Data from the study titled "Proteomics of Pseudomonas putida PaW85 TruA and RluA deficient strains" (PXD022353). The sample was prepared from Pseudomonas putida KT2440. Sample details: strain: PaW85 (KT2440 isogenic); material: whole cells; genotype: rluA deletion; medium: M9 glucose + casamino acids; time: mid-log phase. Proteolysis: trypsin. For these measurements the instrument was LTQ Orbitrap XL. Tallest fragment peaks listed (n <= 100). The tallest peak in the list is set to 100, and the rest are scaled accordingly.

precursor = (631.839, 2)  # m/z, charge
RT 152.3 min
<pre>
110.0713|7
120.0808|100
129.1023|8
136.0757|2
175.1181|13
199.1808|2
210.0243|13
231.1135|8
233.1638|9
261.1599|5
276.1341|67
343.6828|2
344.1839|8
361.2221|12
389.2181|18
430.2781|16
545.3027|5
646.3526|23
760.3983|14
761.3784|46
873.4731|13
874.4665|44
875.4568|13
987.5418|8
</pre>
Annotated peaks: y(1) +R at 175.1181 | y(4) +GVV at 430.2781 | y(5) +N[Deamidated] at 545.3027 | y(6) +T at 646.3526 | y(7) +D at 761.3784 | y(8) +I at 874.4665 | y(9) +L at 987.5418 | b(3) +GAF at 276.1341 | b(4) +L at 389.2181 | a(4) at 361.2221 | FL-CO internal at 233.1638 | FL internal at 261.1599 | imm(F) at 120.0808
ID: GAFLIDTN[Deamidated]GVVR
Conf.: 99%
Modifications: deamidation on N8
Formula: C56H91N15O18
Share of listed intensity explained: 80%
Cleavages seen: 7 of 11
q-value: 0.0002
Taxon: Pseudomonas putida
Precursor neutral mass: 1261.663 Da